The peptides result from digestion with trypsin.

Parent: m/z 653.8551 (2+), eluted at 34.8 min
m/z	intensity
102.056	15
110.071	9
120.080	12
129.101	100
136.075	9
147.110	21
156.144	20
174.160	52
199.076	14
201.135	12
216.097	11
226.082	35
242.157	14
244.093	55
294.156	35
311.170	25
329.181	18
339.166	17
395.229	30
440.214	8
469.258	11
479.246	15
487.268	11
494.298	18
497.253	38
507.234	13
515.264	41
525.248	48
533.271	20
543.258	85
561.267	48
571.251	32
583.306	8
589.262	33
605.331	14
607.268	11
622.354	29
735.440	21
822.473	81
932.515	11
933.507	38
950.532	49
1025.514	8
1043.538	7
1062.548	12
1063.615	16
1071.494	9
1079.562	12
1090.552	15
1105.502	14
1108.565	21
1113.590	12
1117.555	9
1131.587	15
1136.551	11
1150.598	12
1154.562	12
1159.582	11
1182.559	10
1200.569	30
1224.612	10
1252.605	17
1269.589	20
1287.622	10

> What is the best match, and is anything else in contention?
1. ENIQSIQVTFK: very strong

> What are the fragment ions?
y1-H2O+: 129.101
y7+: 822.473
b2+: 244.093
y8+: 950.532
y8-NH3+: 933.507
b2-H2O+: 226.082
y3+: 395.229
y5+: 622.354
y6+: 735.440
a3+: 329.181
y4+: 494.298
b3-H2O+: 339.166
y9+: 1063.615
a1+: 102.056
y5-NH3+: 605.331
immonium F: 120.080
y8-H2O+: 932.515
a2+: 216.097

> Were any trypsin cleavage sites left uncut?
There are none.

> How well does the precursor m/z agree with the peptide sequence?
The m/z should be 653.8537 in theory, so the error is +2.1 ppm.

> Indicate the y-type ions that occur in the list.
y3, y4, y5, y6, y7, y8 and y9.